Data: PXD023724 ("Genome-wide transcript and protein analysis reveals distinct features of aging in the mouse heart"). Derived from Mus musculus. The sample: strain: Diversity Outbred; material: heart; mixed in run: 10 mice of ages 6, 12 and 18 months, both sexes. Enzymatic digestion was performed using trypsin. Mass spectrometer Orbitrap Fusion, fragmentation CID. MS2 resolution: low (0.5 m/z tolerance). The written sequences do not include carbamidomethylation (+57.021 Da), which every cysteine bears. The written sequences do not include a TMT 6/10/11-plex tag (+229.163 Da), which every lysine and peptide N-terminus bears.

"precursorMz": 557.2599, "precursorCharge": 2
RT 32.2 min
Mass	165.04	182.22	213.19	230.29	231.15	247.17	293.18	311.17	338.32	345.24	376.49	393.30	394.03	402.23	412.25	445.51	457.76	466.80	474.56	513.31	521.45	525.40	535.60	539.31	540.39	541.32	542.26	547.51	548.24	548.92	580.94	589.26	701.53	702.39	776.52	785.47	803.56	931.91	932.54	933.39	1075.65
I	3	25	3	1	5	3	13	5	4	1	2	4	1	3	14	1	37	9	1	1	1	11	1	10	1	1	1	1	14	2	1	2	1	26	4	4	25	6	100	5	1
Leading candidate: DEDITEY, confident, 99%
Formula: C45[13C]4H73N8[15N]O20
Monoisotopic mass: 1112.5076 Da
Precursor mass error: -2.1 ppm
Explained intensity: 70%
Bond coverage: 5 of 6
Termini: one end was not made by the enzyme
Peaks accounted for: 165.04 is y1-NH3, 182.22 is y1, 293.18 is y2-H2O, 311.17 is y2, 345.24 is b1, 412.25 is y3, 525.40 is y4, 548.24 is parent-H2O^2, 589.26 is b3, 702.39 is b4, 785.47 is b5-H2O, 803.56 is b5, 932.54 is b6, 933.39 is b6 13C